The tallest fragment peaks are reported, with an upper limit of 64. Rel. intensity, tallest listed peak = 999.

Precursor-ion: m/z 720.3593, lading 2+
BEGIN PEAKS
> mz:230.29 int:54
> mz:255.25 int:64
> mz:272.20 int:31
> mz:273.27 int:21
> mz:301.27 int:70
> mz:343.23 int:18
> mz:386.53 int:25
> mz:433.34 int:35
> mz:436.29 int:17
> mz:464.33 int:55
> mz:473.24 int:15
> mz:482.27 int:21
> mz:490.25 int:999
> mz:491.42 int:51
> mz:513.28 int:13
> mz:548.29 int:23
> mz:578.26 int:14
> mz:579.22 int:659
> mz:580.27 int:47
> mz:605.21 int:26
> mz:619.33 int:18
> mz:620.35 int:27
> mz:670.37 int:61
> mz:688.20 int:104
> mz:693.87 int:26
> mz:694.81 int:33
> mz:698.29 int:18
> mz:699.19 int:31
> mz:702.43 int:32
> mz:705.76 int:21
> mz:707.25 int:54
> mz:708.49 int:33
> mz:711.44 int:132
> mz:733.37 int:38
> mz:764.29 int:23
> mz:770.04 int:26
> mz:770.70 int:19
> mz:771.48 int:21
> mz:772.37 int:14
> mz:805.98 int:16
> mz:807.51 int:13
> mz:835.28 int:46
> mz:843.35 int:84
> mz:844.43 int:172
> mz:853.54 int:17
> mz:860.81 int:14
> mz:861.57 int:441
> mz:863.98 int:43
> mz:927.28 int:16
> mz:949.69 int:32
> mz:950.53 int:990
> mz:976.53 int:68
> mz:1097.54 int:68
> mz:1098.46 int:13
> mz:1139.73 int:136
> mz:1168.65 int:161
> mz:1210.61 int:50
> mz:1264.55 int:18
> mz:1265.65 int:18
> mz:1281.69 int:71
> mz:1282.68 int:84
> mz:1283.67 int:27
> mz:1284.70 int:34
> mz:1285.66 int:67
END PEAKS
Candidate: [TMT6plex]-AYDQGADFAPR (0.99)
Modified residues: a TMT 6/10/11-plex tag on the N-terminus; Elemental formula: C61[13C]4H95N16[15N]O20; Calculated monoisotopic mass: 1438.7044 Da; Intensity explained: 78%; Bond coverage: 10 of 10; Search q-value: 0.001; Protein: Uncharacterized protein (PAPYR_6508, A0ABQ8UHC5); Location: 176-186; Precursor neutral mass: 1438.704 Da; Residues the ladder does not order: none
Matched peaks: 255.25 is y2-NH3+ | 272.20 is y2+ | 301.27 is b1+ | 343.23 is y3+ | 464.33 is b2+ | 490.25 is y4+ | 491.42 is y4+ isotope | 579.22 is b3+ | 580.27 is b3+ isotope | 605.21 is y5+ | 707.25 is b4+ | 711.44 is p-H2O++ | 733.37 is y7+ | 764.29 is b5+ | 835.28 is b6+ | 843.35 is y8-H2O+ | 844.43 is y8-NH3+ | 861.57 is y8+ | 950.53 is b7+ | 976.53 is y9+ | 1097.54 is b8+ | 1098.46 is b8+ isotope | 1139.73 is y10+ | 1168.65 is b9+ | 1265.65 is b10+

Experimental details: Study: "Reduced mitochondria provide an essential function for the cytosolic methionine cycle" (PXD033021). This sample is of Paratrimastix pyriformis origin. The sample: material: cells; tmt channels: differential centrifugation subcellular fractions (LOPIT). Protease: trypsin. The spectra come from Orbitrap Fusion, and fragmentation was by CID. The fragment scans are low resolution (about ±0.5 m/z).